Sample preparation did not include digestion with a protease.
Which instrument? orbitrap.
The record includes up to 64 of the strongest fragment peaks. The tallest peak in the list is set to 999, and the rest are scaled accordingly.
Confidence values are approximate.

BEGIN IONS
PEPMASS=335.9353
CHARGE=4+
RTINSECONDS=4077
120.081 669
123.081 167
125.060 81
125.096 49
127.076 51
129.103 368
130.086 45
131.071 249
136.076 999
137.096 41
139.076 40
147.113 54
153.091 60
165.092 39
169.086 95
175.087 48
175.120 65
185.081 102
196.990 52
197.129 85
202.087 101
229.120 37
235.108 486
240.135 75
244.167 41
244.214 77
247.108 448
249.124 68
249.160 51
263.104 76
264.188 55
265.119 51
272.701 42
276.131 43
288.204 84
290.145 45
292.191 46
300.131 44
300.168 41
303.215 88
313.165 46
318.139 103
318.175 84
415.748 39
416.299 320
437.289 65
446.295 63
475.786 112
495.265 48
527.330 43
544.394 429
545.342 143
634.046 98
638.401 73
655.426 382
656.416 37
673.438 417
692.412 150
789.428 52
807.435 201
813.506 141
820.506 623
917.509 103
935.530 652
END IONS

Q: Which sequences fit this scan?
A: EYIDFEKIRK (very strong, 99%)

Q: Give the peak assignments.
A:
ion	m/z
imm F	120.08
y1-H2O+	129.10
y1-NH3+	130.09
imm Y	136.08
y1+	147.11
internal ID	229.12
internal DF-CO	235.11
internal DF	263.10
y4-NH3++	264.19
a2+	265.12
y4++	272.70
y2+	303.22
y3+	416.30
internal EKIR	527.33
y4+	544.39
y5-H2O+	655.43
y5-NH3+	656.42
y5+	673.44
y6+	820.51
y7+	935.53

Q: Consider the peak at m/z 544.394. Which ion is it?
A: What appears at m/z 544.394 is y4+, namely the last 4 residues (KIRK), charge 1+.

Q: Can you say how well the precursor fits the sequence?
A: m/z (calc) = 335.9357; error = -1.1 ppm.